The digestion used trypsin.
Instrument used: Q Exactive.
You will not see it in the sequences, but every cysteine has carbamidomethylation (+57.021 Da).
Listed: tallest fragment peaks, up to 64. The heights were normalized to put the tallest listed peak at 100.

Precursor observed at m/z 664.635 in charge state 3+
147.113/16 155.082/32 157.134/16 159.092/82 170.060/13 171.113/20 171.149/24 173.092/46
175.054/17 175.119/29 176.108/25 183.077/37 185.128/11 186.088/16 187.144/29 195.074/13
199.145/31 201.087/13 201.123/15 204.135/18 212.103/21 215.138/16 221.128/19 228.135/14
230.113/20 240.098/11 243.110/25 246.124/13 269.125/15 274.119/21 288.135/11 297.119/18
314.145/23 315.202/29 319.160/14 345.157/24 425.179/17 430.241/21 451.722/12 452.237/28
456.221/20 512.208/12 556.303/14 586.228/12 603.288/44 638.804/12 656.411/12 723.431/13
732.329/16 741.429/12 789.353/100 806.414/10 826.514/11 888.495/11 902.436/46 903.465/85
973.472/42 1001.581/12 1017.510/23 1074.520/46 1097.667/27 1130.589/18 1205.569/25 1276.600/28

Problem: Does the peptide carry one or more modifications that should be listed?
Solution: No, none to report.

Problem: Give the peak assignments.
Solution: {"147.113": "y1", "157.134": "int. AI-CO", "159.092": "Imm-W", "171.113": "int. IG", "173.092": "a2", "183.077": "b2-H2O", "185.128": "int. AI", "186.088": "int. GQ", "201.087": "b2", "204.135": "y2", "230.113": "a3", "240.098": "b3-H2O", "243.110": "int. GGQ", "246.124": "int. SW-CO", "274.119": "int. SW", "297.119": "b4-H2O", "314.145": "int. AGGQ", "319.160": "y3", "345.157": "int. SWA", "425.179": "b5-H2O", "451.722": "y8++", "456.221": "y4", "512.208": "b6-H2O", "603.288": "y5", "638.804": "y12++", "732.329": "y6", "789.353": "y7", "902.436": "y8", "973.472": "y9", "1074.520": "y10", "1205.569": "y11", "1276.600": "y12"}

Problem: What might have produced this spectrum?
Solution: EAGGQSWAMTAIGEFHDGK (99%)

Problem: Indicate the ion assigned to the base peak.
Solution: m/z 789.353 corresponds to y7, i.e. the last 7 residues (GEFHDGK), charge 1+.

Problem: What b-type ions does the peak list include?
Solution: b2.

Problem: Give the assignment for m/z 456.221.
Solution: The peak at m/z 456.221 is the ion y4, which here means the last 4 residues (HDGK), charge 1+.

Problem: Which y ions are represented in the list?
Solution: y1, y2, y3, y4, y5, y6, y7, y8, y9, y10, y11 and y12.